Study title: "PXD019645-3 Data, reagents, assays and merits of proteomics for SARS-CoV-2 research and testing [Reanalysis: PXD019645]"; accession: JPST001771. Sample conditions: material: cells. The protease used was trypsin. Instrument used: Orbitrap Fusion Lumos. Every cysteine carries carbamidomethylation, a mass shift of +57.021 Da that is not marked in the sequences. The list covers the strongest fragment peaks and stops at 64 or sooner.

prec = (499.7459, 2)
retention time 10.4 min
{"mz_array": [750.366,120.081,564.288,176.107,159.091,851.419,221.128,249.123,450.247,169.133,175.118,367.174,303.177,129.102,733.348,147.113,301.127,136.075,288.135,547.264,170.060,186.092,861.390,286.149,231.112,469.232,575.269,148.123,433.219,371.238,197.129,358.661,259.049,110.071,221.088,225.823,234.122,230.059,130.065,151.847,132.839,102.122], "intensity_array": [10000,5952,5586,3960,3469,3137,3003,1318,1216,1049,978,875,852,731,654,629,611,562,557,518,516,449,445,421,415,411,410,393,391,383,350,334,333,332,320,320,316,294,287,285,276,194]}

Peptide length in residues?
7 residues long.

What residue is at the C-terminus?
It is arginine (R).

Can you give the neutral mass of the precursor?
The value is 997.477 Da, the product of (m/z − 1.00728) and 2.

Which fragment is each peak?
750.366: y(5)
120.081: imm. F
564.288: y(4)
159.091: imm. W
851.419: y(6)
221.128: a(2)
249.123: b(2)
450.247: y(3)
175.118: y(1)
367.174: y(5)-NH3^2
303.177: y(2)
733.348: y(5)-NH3
301.127: WN internal
288.135: TW internal
547.264: y(4)-NH3
286.149: y(2)-NH3
231.112: b(2)-H2O
433.219: y(3)-NH3

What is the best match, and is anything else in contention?
FTWNFQR
Reliability: 99%
Other possibilities: nothing close

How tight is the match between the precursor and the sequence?
theoretical_mz=499.7458; error=+0.2 ppm.

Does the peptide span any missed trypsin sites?
There are none.

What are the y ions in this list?
y1, y2, y3, y4, y5 and y6.

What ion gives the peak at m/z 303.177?
m/z 303.177 corresponds to y(2), i.e. the last 2 residues (QR), charge 1+.